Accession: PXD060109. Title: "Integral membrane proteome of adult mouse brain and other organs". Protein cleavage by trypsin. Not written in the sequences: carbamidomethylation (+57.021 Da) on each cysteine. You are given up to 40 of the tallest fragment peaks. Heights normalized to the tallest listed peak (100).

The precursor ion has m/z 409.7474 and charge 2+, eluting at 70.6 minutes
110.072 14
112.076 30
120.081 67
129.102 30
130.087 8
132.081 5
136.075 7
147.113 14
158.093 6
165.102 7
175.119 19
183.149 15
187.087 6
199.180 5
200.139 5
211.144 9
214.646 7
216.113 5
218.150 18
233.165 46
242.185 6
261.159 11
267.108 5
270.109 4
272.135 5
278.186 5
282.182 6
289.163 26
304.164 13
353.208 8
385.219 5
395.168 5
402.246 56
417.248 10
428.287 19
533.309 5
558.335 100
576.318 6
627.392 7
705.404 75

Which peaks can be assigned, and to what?
Imm-F = 120.081 | y1-NH3 = 158.093 | y1 = 175.119 | a2 = 233.165 | b2 = 261.159 | y3-NH3 = 272.135 | y3 = 289.163 | int(FK(+27.99)) = 304.164 | y6^2 = 353.208 | y4-NH3 = 385.219 | y4 = 402.246 | b3 = 417.248 | y5 = 558.335 | y6 = 705.404

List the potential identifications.
1. IFK(+27.99)LGGR	very likely, 90%